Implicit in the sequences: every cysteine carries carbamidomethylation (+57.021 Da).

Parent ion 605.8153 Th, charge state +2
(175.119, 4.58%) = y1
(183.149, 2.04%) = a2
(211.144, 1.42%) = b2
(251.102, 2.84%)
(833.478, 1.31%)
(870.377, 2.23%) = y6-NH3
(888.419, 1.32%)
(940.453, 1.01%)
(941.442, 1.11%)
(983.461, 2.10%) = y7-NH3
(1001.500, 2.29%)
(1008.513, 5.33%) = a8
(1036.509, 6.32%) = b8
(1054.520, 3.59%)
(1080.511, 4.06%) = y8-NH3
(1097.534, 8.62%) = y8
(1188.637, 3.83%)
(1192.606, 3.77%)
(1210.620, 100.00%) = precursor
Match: LPLWEVFER plus a sodium ion in place of a proton (+21.982 Da), site not determined, probability 40% / anything else, probability 60%
Observed mass: 1209.616 Da

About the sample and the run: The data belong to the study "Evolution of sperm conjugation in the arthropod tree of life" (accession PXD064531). Experimental condition: organism: Cuerna striata; material: spermatostyles (pooled from several males); extract: SDS-PAGE gel slice, in-gel tryptic digest; fraction: gel slice 2. Digestion: trypsin. Recorded on Orbitrap Fusion Lumos.